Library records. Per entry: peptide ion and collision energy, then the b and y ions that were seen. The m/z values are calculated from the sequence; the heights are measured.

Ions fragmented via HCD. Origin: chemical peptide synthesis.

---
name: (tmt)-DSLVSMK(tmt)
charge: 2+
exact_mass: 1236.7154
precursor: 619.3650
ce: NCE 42
peakList:
  345.197: 73  # b1
  376.276: 56  # y1
  432.229: 83  # b2
  507.316: 30  # y2
  545.313: 100  # b3
  594.348: 76  # y3
  644.382: 61  # b4
  693.417: 30  # y4
  731.414: 39  # b5
  806.501: 10  # y5
  862.454: 7  # b6
  893.533: 24  # y6

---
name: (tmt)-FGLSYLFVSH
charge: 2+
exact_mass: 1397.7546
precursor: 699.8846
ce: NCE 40
peakList:
  156.077: 100  # y1
  243.109: 55  # y2
  342.177: 7  # y3
  377.239: 10  # b1
  434.260: 12  # b2
  489.246: 2  # y4
  547.344: 22  # b3
  634.376: 55  # b4
  797.440: 87  # b5
  910.524: 69  # b6
  1057.592: 21  # b7

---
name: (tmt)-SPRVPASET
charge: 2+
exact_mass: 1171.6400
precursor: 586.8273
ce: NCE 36
peakList:
  120.066: 15  # y1
  249.108: 3  # y2
  317.202: 38  # b1
  335.216: 10  # b4^2
  336.140: 5  # y3
  383.742: 7  # b5^2
  419.261: 12  # b6^2
  462.777: 20  # b7^2
  504.230: 33  # y5
  527.298: 100  # b8^2
  570.356: 12  # b3
  603.298: 7  # y6
  669.424: 7  # b4
  759.400: 2  # y7
  837.514: 8  # b6
  856.452: 57  # y8
  924.546: 10  # b7
  1053.589: 8  # b8

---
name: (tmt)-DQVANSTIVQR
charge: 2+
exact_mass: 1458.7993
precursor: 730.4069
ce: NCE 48
peakList:
  175.119: 94  # y1
  303.178: 13  # y2
  345.197: 89  # b1
  402.246: 16  # y3
  473.256: 100  # b2
  515.330: 9  # y4
  572.324: 75  # b3
  616.378: 6  # y5
  643.361: 55  # b4
  703.410: 7  # y6
  757.404: 34  # b5
  817.453: 8  # y7
  844.436: 22  # b6
  888.490: 10  # y8
  945.484: 12  # b7
  1115.617: 13  # y10

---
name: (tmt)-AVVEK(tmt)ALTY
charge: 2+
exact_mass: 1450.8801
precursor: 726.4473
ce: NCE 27
peakList:
  182.081: 1  # y1
  283.129: 3  # y2
  301.207: 17  # b1
  400.276: 16  # b2
  493.326: 15  # b5^2
  499.344: 10  # b3
  528.845: 34  # b6^2
  585.387: 100  # b7^2
  628.387: 12  # b4
  635.910: 82  # b8^2
  824.508: 12  # y5
  953.551: 11  # y6
  1052.619: 14  # y7
  1151.687: 13  # y8
  1169.766: 1  # b7

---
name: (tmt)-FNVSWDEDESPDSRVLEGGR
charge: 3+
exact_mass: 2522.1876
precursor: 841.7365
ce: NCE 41
peakList:
  175.119: 20  # y1
  232.140: 3  # y2
  289.162: 41  # y3
  377.239: 23  # b1
  393.733: 2  # y7^2
  418.204: 12  # y4
  437.249: 100  # y8^2
  491.282: 48  # b2
  494.762: 1  # y9^2
  531.289: 19  # y5
  543.289: 6  # y10^2
  586.805: 19  # y11^2
  590.350: 26  # b3
  630.357: 21  # y6
  651.326: 21  # y12^2
  677.382: 28  # b4
  708.839: 3  # y13^2
  773.361: 10  # y14^2
  863.461: 3  # b5
  873.490: 6  # y8
  967.430: 2  # y17^2
  978.488: 13  # b6
  1107.531: 3  # b7
  1146.535: 1  # b18^2
  1175.045: 1  # b19^2
  1222.558: 6  # b8

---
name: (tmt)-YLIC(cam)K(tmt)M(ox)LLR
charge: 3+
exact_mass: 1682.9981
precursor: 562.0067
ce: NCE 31
peakList:
  175.119: 100  # y1
  288.203: 4  # y2
  393.234: 21  # b1
  401.287: 5  # y3
  506.318: 30  # b2
  533.309: 5  # y6^2
  548.323: 6  # y4
  568.849: 51  # b5^2
  589.851: 5  # y7^2
  619.402: 15  # b3
  642.366: 42  # b6^2
  646.393: 15  # y8^2
  698.908: 54  # b7^2
  755.451: 66  # b8^2
  779.432: 5  # b4

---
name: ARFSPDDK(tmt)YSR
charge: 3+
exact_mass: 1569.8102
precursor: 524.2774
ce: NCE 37
peakList:
  175.119: 100  # y1
  228.146: 19  # b2
  262.151: 6  # y2
  375.214: 7  # b3
  391.740: 77  # y4^2
  425.214: 10  # y3
  449.253: 87  # y5^2
  462.246: 30  # b4
  506.767: 9  # y6^2
  555.293: 64  # y7^2
  573.809: 72  # b8^2
  598.809: 60  # y8^2
  655.341: 25  # b9^2
  672.343: 96  # y9^2
  674.326: 75  # b6
  698.857: 46  # b10^2
  789.353: 81  # b7

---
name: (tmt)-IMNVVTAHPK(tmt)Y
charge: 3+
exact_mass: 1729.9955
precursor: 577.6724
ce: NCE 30
peakList:
  182.081: 5  # y1
  318.700: 6  # y3^2
  343.254: 4  # b1
  387.229: 13  # y4^2
  422.748: 2  # y5^2
  473.271: 3  # y6^2
  474.295: 2  # b2
  539.339: 13  # y2
  548.313: 12  # b8^2
  572.340: 7  # y8^2
  588.338: 17  # b3
  636.392: 100  # y3
  687.406: 25  # b4
  773.451: 6  # y4
  786.474: 9  # b5
  844.488: 3  # y5
  887.522: 8  # b6
  945.536: 6  # y6
  958.559: 18  # b7

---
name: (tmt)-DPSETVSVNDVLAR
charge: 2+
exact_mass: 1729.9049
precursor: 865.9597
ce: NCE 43
peakList:
  175.119: 52  # y1
  246.156: 9  # y2
  345.197: 100  # b1
  359.240: 9  # y3
  442.250: 5  # b2
  458.309: 62  # y4
  529.282: 7  # b3
  573.336: 6  # y5
  658.325: 19  # b4
  687.378: 4  # y6
  759.372: 17  # b5
  786.447: 3  # y7
  858.441: 7  # b6
  873.479: 5  # y8
  945.473: 6  # b7
  972.547: 3  # y9
  1044.541: 1  # b8
  1073.595: 5  # y10
  1202.638: 1  # y11
  1273.611: 4  # b10
  1289.670: 2  # y12
  1386.722: 13  # y13

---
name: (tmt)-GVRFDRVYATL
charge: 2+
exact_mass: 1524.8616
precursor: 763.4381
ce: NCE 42
peakList:
  132.102: 36  # y1
  233.150: 61  # y2
  287.192: 65  # b1
  386.260: 45  # b2
  402.732: 100  # b5^2
  480.782: 44  # b6^2
  530.317: 15  # b7^2
  542.361: 20  # b3
  611.848: 20  # b8^2
  697.891: 33  # b10^2
  722.420: 91  # y6
  804.457: 83  # b5
  837.446: 8  # y7
  984.515: 15  # y8